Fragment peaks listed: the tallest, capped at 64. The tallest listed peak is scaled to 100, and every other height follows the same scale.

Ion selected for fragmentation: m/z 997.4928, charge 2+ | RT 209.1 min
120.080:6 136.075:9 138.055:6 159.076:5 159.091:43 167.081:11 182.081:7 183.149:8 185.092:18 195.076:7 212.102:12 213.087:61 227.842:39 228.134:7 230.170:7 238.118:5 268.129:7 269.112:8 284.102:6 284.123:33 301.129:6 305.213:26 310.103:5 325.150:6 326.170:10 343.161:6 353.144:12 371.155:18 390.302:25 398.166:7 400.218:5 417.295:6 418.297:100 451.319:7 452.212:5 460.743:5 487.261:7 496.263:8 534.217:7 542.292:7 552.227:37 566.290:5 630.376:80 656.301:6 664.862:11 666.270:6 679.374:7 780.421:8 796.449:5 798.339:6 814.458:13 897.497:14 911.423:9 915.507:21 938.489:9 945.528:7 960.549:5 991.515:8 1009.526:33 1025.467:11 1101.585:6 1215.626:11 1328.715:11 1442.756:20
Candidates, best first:
1. (tmtpro)-IPDPSTWNLNPDASY | 99%
PTMs: a TMTpro tag on the N-terminus; Monoisotopic mass: 1992.9754 Da; Intensity explained: 67%; Bonds covered: 10 of 14; Protein match: Phosphoserine aminotransferase (PSAT1, Q9Y617); Location: 134-148; Taxon: Homo sapiens; Neutral mass: 1992.971 Da; Stretches of unproven order: P2-D3, P4-S5, P11-A13
What each peak is: y1 at 182.081, y2 at 269.112, y5 at 552.227, y6 at 666.270, b1 at 418.297, b3 at 630.376, b5 at 814.458, b6 at 915.507, b7 at 1101.585, b8 at 1215.626, b9 at 1328.715, b10 at 1442.756, y5-H2O at 534.217, b5-H2O at 796.449, b6-H2O at 897.497, a1 at 390.302, int. AS at 159.076, int. PS-H2O at 167.081, int. PS at 185.092, int. NP at 212.102, int. PD at 213.087, int. NL at 228.134, int. PDA at 284.123, int. WN at 301.129, int. PDAS at 371.155, int. NPDA at 398.166, imm(Y) at 136.075, imm(W) at 159.091, whole tag at 305.213

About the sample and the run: Organism of origin: Homo sapiens. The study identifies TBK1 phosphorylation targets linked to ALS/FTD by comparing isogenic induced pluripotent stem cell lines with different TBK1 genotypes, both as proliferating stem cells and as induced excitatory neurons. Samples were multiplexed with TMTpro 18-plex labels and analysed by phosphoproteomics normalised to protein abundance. Conditions of this sample: method: TMTpro 18-plex, Orbitrap HCD MS2. Cleavage enzyme: trypsin. Ion dissociation was performed by HCD.